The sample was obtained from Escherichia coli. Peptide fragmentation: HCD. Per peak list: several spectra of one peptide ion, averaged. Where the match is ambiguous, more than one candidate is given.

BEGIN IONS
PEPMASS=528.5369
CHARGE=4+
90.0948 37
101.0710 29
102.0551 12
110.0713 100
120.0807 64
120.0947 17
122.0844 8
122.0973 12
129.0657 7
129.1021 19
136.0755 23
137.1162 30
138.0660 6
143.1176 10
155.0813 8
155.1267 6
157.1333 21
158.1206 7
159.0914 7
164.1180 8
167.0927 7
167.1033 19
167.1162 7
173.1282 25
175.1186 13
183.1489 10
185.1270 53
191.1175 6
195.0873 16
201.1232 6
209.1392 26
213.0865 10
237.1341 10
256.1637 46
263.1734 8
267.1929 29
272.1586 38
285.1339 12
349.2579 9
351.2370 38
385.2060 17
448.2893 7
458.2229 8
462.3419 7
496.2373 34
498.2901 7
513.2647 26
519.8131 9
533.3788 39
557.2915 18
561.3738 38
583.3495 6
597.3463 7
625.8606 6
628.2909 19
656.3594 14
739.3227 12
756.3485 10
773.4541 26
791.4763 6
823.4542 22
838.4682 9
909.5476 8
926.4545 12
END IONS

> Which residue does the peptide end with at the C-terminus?
Residue: arginine (R).

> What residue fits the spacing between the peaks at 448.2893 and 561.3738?
Taking the difference yields 113.0845, in agreement with leucine or isoleucine (L/I), residue mass 113.0841.

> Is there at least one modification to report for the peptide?
Yes: a heavy SILAC label on R3 and a heavy SILAC label on R18.

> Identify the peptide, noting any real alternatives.
ALR[Label:13C(6)15N(4)]PLPDKFHGLQDQEAR[Label:13C(6)15N(4)]
Posterior probability: 99%
Alternative assignments: nothing close

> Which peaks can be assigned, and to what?
- immonium Q, 101.0710
- immonium E, 102.0551
- immonium H, 110.0713
- immonium F, 120.0807
- a2, 157.1333
- internal HG-CO, 167.0927
- b2-H2O, 167.1162
- b2, 185.1270
- internal HG, 195.0873
- internal PD, 213.0865
- y2, 256.1637
- internal FH, 285.1339
- b3, 351.2370
- y3, 385.2060
- b4, 448.2893
- y4-NH3, 496.2373
- y4, 513.2647
- a5, 533.3788
- b5, 561.3738
- y5, 628.2909
- y6-NH3, 739.3227
- y6, 756.3485
- b7, 773.4541
- y8, 926.4545

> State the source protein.
Lysine--tRNA ligase (lysS, P0A8N3), residues 149 to 166.